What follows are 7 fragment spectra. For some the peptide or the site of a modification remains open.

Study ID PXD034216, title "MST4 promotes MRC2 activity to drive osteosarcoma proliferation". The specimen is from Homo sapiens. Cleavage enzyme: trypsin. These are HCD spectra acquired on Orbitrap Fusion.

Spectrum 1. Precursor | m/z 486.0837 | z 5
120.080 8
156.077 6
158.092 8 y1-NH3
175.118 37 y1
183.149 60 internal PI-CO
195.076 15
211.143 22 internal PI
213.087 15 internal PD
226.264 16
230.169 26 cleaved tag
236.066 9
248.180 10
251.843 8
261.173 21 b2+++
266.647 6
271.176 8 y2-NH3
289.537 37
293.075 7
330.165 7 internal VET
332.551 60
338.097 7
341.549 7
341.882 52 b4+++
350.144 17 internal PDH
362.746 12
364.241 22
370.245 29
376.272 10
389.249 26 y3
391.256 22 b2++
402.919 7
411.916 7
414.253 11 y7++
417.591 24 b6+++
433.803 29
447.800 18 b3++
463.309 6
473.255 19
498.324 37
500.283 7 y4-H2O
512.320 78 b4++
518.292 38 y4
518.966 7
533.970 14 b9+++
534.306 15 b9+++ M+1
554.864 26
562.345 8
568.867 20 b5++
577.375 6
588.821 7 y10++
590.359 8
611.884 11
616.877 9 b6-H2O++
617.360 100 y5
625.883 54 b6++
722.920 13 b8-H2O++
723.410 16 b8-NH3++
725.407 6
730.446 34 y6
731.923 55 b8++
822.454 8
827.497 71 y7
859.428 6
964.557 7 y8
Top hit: [+229.1629]-K[+229.1629]H[+57.0215]LEINPDHPIVETLR
How sure: 0.75
Precursor neutral mass: 2425.382 Da

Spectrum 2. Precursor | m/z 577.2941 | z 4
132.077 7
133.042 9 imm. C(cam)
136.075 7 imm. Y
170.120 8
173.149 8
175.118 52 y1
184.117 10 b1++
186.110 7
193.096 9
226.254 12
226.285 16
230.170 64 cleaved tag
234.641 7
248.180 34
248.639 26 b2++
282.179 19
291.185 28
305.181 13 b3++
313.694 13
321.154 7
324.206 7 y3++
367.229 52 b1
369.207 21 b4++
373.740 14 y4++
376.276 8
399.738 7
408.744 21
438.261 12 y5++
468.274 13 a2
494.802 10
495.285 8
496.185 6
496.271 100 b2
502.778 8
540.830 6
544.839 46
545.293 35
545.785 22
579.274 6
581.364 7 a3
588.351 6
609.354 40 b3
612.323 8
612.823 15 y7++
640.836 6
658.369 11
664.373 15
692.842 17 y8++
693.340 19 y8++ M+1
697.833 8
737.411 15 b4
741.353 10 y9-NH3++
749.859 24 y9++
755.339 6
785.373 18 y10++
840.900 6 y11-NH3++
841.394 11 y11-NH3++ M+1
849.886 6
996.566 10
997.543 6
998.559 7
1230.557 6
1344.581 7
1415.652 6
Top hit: [+229.1629]-HELQANC[+57.0215]YE[+57.0215]EVK[+229.1629]DR
How sure: 0.60
Alternative assignments: [+229.1629]-HELQANC[+57.0215]YEE[+57.0215]VK[+229.1629]DR - 0.10
These differ only in where the modification sits.
Precursor neutral mass: 2305.147 Da

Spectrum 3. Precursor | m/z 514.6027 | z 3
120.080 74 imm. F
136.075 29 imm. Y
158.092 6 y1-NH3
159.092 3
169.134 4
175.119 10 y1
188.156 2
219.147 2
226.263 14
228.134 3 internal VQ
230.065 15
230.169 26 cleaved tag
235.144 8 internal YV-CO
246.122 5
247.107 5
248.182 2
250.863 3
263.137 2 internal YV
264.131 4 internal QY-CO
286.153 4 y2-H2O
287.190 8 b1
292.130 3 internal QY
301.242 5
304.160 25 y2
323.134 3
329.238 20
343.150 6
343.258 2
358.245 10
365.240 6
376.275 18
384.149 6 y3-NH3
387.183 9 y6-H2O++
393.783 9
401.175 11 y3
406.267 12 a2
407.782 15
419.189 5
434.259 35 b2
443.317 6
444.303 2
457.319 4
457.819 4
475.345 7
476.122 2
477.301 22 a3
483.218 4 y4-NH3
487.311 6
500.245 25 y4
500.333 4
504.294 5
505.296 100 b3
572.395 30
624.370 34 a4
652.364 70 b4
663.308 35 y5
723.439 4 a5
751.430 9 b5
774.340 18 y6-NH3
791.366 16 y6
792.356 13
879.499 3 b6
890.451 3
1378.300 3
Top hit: [+229.1629]-GFAFVQYVN[-17.0265]ER
How sure: 0.75
Precursor neutral mass: 1540.786 Da

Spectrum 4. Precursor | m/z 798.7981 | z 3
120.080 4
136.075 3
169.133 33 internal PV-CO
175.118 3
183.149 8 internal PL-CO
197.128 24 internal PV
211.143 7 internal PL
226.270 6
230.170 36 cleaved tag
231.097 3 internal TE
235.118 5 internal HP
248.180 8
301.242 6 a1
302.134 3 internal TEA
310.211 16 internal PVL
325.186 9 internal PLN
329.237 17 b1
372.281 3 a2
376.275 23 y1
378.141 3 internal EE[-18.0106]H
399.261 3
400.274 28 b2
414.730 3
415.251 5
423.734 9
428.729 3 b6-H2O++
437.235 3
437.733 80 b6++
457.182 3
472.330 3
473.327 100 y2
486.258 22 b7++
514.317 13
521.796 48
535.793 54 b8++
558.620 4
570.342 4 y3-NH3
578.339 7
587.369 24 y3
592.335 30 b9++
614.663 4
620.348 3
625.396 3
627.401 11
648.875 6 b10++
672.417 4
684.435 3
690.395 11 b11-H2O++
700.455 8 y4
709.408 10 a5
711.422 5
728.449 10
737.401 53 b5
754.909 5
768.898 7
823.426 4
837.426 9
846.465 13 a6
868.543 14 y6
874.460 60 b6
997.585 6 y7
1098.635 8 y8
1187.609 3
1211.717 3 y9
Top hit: [+229.1629]-VAPEE[-18.0106]HPVLLTEAPLNPK[+229.1629]
How sure: 0.45
Alternative assignments: [+229.1629]-VAPE[-18.0106]EHPVLLTEAPLNPK[+229.1629] - 0.45
These differ only in where the modification sits.
Precursor neutral mass: 2393.372 Da

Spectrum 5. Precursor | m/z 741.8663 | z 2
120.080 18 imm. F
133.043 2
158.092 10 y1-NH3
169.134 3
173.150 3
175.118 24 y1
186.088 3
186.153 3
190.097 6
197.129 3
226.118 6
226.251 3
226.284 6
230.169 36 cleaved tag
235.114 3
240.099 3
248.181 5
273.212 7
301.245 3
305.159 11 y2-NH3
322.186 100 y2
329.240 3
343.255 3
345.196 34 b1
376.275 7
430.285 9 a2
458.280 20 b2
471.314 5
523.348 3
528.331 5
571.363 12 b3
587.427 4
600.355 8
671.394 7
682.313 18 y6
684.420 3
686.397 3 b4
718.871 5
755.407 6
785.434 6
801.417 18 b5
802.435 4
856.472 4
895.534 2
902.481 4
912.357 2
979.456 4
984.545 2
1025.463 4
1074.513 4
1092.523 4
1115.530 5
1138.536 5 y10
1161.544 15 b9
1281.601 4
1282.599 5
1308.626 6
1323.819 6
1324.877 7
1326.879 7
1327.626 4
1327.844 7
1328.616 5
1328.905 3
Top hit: [+229.1629]-DIIS[+27.9949]DTSGDFR
How sure: 0.90
Mods: a TMT 6/10/11-plex tag on the N-terminus and formylation on S4; Bonds covered: 7 of 10; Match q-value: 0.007; Precursor neutral mass: 1481.718 Da

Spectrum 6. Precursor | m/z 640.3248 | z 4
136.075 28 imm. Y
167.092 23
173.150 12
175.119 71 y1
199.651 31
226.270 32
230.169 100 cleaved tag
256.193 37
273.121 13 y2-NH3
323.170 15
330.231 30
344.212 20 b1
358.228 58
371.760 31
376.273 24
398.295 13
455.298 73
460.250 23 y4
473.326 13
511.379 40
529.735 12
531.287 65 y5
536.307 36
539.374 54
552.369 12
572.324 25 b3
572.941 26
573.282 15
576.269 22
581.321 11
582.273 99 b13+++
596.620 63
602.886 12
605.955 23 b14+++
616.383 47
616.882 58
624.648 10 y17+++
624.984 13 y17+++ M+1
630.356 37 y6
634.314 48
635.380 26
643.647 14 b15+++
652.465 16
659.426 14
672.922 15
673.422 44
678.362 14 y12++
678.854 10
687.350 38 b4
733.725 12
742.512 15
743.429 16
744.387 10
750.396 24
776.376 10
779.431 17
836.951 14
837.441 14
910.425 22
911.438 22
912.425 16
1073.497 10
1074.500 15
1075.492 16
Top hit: [+229.1629]-NIDDGTSDRPYSH[+57.0215]ALVAGIDR
How sure: 0.65
Precursor neutral mass: 2557.270 Da

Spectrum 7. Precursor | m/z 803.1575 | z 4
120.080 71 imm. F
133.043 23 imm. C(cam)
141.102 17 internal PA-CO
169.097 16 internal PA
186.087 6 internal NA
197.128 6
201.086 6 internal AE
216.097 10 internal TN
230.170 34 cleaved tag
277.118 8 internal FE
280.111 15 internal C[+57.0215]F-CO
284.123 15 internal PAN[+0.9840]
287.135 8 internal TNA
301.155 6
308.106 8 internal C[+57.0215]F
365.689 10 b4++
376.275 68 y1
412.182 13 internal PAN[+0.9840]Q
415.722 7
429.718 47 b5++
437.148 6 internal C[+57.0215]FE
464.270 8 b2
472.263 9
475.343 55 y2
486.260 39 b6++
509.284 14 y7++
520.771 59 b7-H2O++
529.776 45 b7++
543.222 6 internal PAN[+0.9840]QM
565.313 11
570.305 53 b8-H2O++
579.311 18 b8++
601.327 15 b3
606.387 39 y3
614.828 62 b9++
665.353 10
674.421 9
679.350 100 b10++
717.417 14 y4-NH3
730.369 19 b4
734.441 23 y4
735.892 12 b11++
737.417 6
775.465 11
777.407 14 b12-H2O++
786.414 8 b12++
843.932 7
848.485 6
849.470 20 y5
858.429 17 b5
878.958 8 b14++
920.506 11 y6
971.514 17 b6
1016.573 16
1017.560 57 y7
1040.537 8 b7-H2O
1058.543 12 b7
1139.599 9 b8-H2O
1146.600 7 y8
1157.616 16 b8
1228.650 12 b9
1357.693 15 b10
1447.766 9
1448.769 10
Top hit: [+229.1629]-AYHEQLSVAEITNAC[+57.0215]FEPAN[+0.9840]QMVK[+229.1629]
How sure: 0.98
Mods: a TMT 6/10/11-plex tag on the N-terminus, carbamidomethylation on C15, deamidation on N20 and a TMT 6/10/11-plex tag on K24; Bonds covered: 20 of 23; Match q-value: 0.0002; Precursor neutral mass: 3208.601 Da